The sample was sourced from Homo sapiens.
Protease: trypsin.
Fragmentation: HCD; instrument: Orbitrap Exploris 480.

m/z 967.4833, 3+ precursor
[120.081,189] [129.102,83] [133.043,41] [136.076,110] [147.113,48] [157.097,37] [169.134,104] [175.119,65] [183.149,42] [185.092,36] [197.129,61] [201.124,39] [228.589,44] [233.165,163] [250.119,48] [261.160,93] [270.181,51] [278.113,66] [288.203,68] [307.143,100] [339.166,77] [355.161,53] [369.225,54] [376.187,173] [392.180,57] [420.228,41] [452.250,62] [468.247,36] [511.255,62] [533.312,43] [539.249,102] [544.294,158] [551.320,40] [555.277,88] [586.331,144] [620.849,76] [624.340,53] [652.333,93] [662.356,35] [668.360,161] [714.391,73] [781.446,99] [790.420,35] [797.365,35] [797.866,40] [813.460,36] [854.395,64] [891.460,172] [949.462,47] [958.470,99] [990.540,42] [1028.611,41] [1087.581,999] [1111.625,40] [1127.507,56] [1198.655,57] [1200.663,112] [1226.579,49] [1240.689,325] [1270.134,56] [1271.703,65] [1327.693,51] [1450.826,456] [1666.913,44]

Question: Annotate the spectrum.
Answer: 147.11 -> y1 +K | 307.14 -> y2 +C[Carbamidomethyl] | 420.23 -> y3 +I | 533.31 -> y4 +L | 662.36 -> y5 +E | 790.42 -> y6 +Q | 891.46 -> y7 +T | 1087.58 -> y9 +PV | 544.29 -> y9²⁺ | 1200.66 -> y10 +I | 1271.70 -> y11 +A | 261.16 -> b2 +FL | 376.19 -> b3 +D | 539.25 -> b4 +Y | 652.33 -> b5 +L | 854.40 -> b7 +SD | 1127.51 -> b9 +LC[Carbamidomethyl] | 1226.58 -> b10 +V | 129.10 -> y1-H2O | 949.46 -> b8-H2O | 233.17 -> a2 | 511.26 -> a4 | 624.34 -> a5 | 169.13 -> int. PV-CO | 197.13 -> int. PV | 201.12 -> int. LS | 392.18 -> int. LDY | 555.28 -> int. PVTQE | 668.36 -> int. PVTQEL | 120.08 -> immonium F | 133.04 -> immonium C(cam) | 136.08 -> immonium Y

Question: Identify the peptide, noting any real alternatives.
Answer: FLDYLSDLC[Carbamidomethyl]VSNTTAIPVTQELIC[Carbamidomethyl]K
Probability correct: 99%

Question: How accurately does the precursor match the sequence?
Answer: We calculate m/z 967.4855, so the error is -2.3 ppm.